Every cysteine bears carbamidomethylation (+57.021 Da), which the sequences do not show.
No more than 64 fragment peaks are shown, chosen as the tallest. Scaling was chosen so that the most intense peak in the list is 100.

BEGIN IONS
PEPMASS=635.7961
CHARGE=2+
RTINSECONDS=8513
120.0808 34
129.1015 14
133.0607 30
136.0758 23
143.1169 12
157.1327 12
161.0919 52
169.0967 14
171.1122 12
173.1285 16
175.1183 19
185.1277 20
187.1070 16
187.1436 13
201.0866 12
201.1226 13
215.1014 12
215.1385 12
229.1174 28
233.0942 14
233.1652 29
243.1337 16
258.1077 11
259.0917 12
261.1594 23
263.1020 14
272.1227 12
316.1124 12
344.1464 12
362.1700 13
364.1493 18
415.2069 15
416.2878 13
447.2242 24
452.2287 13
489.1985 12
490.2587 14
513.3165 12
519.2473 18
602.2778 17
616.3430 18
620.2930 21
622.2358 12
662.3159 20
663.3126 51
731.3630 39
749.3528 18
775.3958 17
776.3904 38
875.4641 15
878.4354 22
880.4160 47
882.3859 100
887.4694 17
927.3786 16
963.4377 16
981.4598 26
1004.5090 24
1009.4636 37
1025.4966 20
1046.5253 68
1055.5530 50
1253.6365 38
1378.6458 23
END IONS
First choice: LFEETFDVEAA 99%
Modified residues: none | Elemental formula: C58H83N11O21 | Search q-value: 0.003 | Protein match: Large ribosomal subunit protein bL12 (rplL, A0A0V8S033) | Location: 27-37 | Specificity: one end was not made by the enzyme | Residues the ladder does not order: L1-F2, F6-D7
Identified fragments: 120.0808 [imm. F], 161.0919 [y(2)], 233.1652 [a(2)], 261.1594 [b(2)], 272.1227 [y(3)-H2O], 344.1464 [int(DVE)], 362.1700 [int(FDV)], 364.1493 [int(TFD)], 519.2473 [b(4)], 602.2778 [b(5)-H2O], 620.2930 [b(5)], 749.3528 [b(6)-H2O], 882.3859 [b(7)], 963.4377 [b(8)-H2O], 981.4598 [b(8)]

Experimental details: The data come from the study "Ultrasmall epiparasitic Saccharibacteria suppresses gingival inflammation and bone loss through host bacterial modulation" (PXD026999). Organism of origin: Schaalia odontolytica. The digestion used trypsin. Spectrometer: Orbitrap Fusion.